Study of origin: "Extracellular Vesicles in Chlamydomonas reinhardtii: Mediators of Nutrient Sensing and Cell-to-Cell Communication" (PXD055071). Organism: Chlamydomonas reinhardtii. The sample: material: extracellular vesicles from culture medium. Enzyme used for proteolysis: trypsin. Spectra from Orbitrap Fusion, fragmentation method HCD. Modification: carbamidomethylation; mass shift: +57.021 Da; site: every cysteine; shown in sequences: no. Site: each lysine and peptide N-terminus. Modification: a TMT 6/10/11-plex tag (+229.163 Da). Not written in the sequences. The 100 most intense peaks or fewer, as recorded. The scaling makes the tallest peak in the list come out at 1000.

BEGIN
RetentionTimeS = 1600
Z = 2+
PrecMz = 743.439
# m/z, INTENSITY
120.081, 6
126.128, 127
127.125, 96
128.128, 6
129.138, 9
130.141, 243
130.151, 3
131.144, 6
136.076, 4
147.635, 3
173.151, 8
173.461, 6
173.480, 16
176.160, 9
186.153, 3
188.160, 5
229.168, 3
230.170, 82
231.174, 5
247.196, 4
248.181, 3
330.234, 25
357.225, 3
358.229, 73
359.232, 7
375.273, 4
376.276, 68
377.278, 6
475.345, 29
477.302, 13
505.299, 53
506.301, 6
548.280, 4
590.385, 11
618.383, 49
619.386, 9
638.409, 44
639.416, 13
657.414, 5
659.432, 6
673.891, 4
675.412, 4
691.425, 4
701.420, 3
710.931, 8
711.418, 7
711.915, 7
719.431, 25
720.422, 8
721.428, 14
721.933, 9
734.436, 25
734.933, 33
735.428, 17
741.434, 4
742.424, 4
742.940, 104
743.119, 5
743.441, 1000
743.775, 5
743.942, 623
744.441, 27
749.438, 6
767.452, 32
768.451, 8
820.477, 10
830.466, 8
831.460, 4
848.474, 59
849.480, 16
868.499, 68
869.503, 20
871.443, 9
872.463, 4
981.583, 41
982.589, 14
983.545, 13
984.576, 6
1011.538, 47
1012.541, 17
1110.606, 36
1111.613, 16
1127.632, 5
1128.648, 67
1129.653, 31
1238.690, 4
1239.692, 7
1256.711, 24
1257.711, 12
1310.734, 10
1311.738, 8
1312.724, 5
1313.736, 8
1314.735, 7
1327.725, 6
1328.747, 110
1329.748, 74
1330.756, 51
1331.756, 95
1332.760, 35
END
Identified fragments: 376.276 y1 +K, 475.345 y2 +V, 638.409 y3 +Y, 767.452 y4 +E, 868.499 y5 +T, 981.583 y6 +L, 1128.648 y7 +F, 358.229 b1 +Q, 505.299 b2 +F, 618.383 b3 +L, 719.431 b4 +T, 848.474 b5 +E, 1011.538 b6 +Y, 1110.606 b7 +V, 749.438 y4-H2O, 701.420 b4-H2O, 830.466 b5-H2O, 330.234 a1, 477.302 a2, 590.385 a3, 820.477 a5, 983.545 a6, 734.436 precursor-H2O++, 734.933 precursor-NH3++, 743.441 precursor++, 120.081 imm. F, 136.076 imm. Y, 230.170 whole tag, 126.128 tag reporter, 127.125 tag reporter, 128.128 tag reporter, 129.138 tag reporter, 130.141 tag reporter, 131.144 tag reporter, 231.174 whole tag isotope, 359.232 b1 isotope, 377.278 y1 isotope, 506.301 b2 isotope, 619.386 b3 isotope, 639.416 y3 isotope, 735.428 precursor-NH3++ isotope, 743.942 precursor++ isotope, 744.441 precursor++ 2nd isotope, 768.451 y4 isotope, 849.480 b5 isotope, 869.503 y5 isotope, 982.589 y6 isotope, 1012.541 b6 isotope, 1111.613 b7 isotope, 1129.653 y7 isotope
Candidate: QFLTEYVK
Estimated confidence: 99%
Lower-ranked matches: none close
Molecular formula: C65[13C]8H114N12[15N]2O18 | Calculated monoisotopic mass: 1484.8645 Da | Bonds covered: 7 of 7 | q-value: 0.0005 | Observed mass: 1484.863 Da